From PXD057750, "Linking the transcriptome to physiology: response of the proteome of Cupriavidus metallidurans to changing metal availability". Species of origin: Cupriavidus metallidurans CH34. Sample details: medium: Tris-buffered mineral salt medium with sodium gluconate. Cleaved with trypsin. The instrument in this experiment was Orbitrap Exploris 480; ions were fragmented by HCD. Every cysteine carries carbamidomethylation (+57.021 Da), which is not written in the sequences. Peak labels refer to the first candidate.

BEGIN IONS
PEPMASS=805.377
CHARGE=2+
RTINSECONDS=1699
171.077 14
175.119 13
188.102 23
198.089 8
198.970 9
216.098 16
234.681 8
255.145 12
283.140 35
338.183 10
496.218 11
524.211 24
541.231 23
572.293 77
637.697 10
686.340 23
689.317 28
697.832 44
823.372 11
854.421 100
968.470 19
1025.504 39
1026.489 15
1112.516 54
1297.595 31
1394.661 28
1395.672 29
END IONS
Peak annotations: [(175.119, "y1 +R"), (338.183, "y2 +Y"), (572.293, "y4 +PH"), (686.340, "y5 +N"), (854.421, "y7 +PA"), (968.470, "y8 +N"), (1025.504, "y9 +G"), (1112.516, "y10 +S"), (1297.595, "y12 +GQ"), (1394.661, "y13 +P"), (697.832, "y13²⁺"), (216.098, "b2 +NT"), (689.317, "y13-NH3²⁺"), (198.089, "b2-H2O"), (188.102, "a2"), (283.140, "int(PGQ)"), (1395.672, "y13+i")]
Interpretation: NTPGQSGNPANPHYR 99%
Modifications: none; Calculated mass: 1608.7393 Da; Share of listed intensity explained: 81%; Stretches of unproven order: N1-T2, G4-Q5, P9-A10, P12-H13